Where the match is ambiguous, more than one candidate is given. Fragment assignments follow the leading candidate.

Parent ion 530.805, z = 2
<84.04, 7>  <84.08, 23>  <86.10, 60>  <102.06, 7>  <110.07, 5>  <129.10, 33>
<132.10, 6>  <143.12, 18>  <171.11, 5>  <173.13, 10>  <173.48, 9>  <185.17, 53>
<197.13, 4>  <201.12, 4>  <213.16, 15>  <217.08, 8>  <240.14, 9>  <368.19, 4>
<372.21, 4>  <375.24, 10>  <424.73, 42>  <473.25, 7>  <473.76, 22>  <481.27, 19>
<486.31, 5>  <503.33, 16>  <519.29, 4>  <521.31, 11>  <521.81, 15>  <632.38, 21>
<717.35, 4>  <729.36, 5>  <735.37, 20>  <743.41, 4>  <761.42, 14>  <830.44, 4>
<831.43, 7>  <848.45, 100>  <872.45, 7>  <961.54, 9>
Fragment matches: 132.10 -> y1 +L; 375.24 -> y3 +SR; 503.33 -> y4 +K; 632.38 -> y5 +E; 761.42 -> y6 +E; 848.45 -> y7 +S; 424.73 -> y7(2+); 961.54 -> y8 +L; 481.27 -> y8(2+); 213.16 -> b2 +VL; 486.31 -> y4-NH3; 743.41 -> y6-H2O; 372.21 -> y6-H2O(2+); 830.44 -> y7-H2O; 831.43 -> y7-NH3; 185.17 -> a2; 173.13 -> internal LS-CO; 201.12 -> internal LS; 217.08 -> internal SE; 84.04 -> E-H2O immonium; 84.08 -> K-NH3 immonium; 86.10 -> L/I immonium; 102.06 -> E immonium
Match: VLSEEKSRL
Estimated confidence: very high, 99%
PTMs: none
Calculated mass: 1059.5924 Da
Matched intensity: 71%
Bonds covered: 7 of 8
From protein: Prolyl 3-hydroxylase OGFOD1 (OGFOD1, Q8N543)
Taxon: Homo sapiens
Neutral mass: 1059.595 Da
Order not shown by the fragments: S7-R8

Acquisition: This one is from Homo sapiens. Conditions of this sample: run type: fraction series; strain: SK-N-MC expressing HLA-A*02:01; material: cells; health: Ewing sarcoma; treatment: interferon gamma; dose: 100 IU/mL; time: 24 h; extract: HLA class I peptides (bb7.2 immunoprecipitation); fraction: 2. Enzyme: none (no digestion step). MS2 spectra: HCD, acquired on Orbitrap Fusion.